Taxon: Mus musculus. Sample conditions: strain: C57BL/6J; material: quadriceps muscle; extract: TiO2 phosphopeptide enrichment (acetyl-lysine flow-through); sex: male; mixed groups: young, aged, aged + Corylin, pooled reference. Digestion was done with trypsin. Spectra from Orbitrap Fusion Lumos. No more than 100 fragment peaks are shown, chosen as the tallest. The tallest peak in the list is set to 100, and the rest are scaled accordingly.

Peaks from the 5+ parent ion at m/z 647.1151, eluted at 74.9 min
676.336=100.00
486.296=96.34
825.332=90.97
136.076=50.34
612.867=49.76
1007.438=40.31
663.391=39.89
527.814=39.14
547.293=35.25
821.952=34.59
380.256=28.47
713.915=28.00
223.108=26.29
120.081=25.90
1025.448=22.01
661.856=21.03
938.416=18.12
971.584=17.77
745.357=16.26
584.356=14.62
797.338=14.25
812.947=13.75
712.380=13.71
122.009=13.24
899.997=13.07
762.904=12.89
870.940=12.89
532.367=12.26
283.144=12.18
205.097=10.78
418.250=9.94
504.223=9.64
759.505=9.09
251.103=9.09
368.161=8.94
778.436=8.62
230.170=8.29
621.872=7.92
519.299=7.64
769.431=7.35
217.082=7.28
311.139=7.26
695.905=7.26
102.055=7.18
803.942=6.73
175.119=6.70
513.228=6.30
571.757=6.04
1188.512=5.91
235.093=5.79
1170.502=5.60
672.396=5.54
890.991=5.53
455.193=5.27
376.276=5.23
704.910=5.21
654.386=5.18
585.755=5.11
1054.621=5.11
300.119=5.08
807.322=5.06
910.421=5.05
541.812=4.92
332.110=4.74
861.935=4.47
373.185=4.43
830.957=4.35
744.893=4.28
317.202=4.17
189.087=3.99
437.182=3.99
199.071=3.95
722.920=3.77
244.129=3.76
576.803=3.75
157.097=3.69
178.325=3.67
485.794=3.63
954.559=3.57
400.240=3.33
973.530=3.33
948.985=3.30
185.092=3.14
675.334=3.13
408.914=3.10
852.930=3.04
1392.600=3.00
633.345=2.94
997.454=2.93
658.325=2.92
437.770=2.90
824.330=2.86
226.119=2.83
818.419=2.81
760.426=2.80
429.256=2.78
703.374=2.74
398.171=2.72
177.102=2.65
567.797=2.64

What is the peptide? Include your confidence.
[TMT6plex]-STEEC[Methylthio]LSYFGVSETTGLT[Phospho]PDQVK[TMT6plex]R, firm

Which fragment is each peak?
Imm-E: 102.055
Imm-F: 120.081
Imm-Y: 136.076
GV internal: 157.097
y1: 175.119
FG-28 internal: 177.102
SE-28 internal: 189.087
SE-18 internal: 199.071
FG internal: 205.097
SE internal: 217.082
SY-28 internal: 223.108
GVS-18 internal: 226.119
intact tag: 230.170
GVS internal: 244.129
SY internal: 251.103
YF-28 internal: 283.144
YF internal: 311.139
b1: 317.202
YFG internal: 368.161
y4^2: 380.256
SYF internal: 398.171
b2-18: 400.240
b2: 418.250
y5-17^2: 429.256
y5^2: 437.770
SYFG internal: 455.193
y6^2: 486.296
a3: 519.299
y7-98^2: 527.814
b3: 547.293
y7-18^2: 567.797
y7^2: 576.803
y8-98^2: 584.356
y9-98^2: 612.867
y8^2: 633.345
b4-18: 658.325
y9^2: 661.856
y10-98^2: 663.391
b4: 676.336
y10-18^2: 703.374
y10^2: 712.380
y11-98^2: 713.915
y4: 759.505
y11^2: 762.904
y12-98^2: 778.436
a5: 797.338
b5-18: 807.322
y12-18^2: 818.419
y13-98^2: 821.952
b5: 825.332
y13-18^2: 861.935
y13^2: 870.940
y15-98^2: 899.997
a6: 910.421
b6: 938.416
y15^2: 948.985
y6-17: 954.559
y6: 971.584
y16-98^2: 973.530
a7: 997.454
b7-18: 1007.438
b7: 1025.448
y7-98: 1054.621
b8-18: 1170.502
b8: 1188.512
b10: 1392.600

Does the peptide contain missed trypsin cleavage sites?
1 skipped, after K23.

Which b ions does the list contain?
b1, b2, b3, b4, b5, b6, b7, b8 and b10.

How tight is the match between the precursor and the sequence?
Error +3.4 ppm vs. calculated m/z 647.1129.

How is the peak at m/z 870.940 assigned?
The ion at m/z 870.940 is y13^2, corresponding to the last 13 residues (SETTGLTPDQVKR), charge 2+.